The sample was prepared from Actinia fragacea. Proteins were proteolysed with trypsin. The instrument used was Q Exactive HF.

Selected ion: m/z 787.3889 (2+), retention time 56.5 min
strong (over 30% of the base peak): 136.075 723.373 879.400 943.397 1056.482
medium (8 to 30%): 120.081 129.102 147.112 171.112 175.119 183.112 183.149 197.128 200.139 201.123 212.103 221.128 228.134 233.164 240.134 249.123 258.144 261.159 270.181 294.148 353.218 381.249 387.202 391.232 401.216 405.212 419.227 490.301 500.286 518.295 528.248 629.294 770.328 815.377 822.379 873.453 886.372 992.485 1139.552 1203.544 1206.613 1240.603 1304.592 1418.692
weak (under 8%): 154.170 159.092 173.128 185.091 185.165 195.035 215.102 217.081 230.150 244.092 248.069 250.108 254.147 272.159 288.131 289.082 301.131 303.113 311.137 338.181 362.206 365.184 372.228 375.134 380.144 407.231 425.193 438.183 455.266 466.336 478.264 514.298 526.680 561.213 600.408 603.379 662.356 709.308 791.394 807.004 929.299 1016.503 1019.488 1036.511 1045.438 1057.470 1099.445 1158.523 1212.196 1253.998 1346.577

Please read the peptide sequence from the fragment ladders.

The precursor, m/z 787.3889 with charge state 2+, has neutral mass 1572.763 Da.

y series, read from the C-terminus, beginning at water plus a proton (19.018):
y1 147.112: +128.094 = K
y2 294.148: +147.036 = M(+15.99)
y3 365.184: +71.036 = A
y4 528.248: +163.064 = Y
y5 629.294: +101.046 = T
y7 886.372: +257.078 = a gap consistent with C(+57.02) + P
y8 943.397: +57.025 = G
y9 1056.482: +113.085 = L/I
y10 1203.544: +147.062 = F
y11 1304.592: +101.048 = T
Last y ion to MH+: 269.18 = a gap consistent with L/I + R

b series, N-terminal residue first, counted from a proton (1.007):
b2 171.112: +170.105 = a gap consistent with A + V, or G + L/I
b3 270.181: +99.069 = V
b5 518.295: +248.114 = a gap consistent with F + T

What the steps support is {170.105}VTFLG{257.078}TYAM(ox)K; they leave the rest open. L stands for leucine or isoleucine, which have the same mass.

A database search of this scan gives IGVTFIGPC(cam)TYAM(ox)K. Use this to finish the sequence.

170.105: IG, 170.106 by calculation
257.078: PC(cam), 257.083 by calculation
Peptide mass: 1572.768 Da (calculated).

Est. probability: 99%
Marked peaks: 120.081 is immonium F, 129.102 is y1-H2O, 136.075 is immonium Y, 147.112 is y1, 171.112 is b2, 230.150 is y2-CH4SO, 240.134 is internal GVT-H2O, 258.144 is internal GVT, 270.181 is b3, 294.148 is y2, 353.218 is b4-H2O, 362.206 is internal TFI, 365.184 is y3, 405.212 is internal GVTF, 419.227 is internal TFIG, 490.301 is a5, 500.286 is b5-H2O, 518.295 is b5, 528.248 is y4, 629.294 is y5, 822.379 is y7-CH4SO, 879.400 is y8-CH4SO, 886.372 is y7, 943.397 is y8, 992.485 is y9-CH4SO, 1056.482 is y9, 1139.552 is y10-CH4SO, 1203.544 is y10, 1240.603 is y11-CH4SO, 1304.592 is y11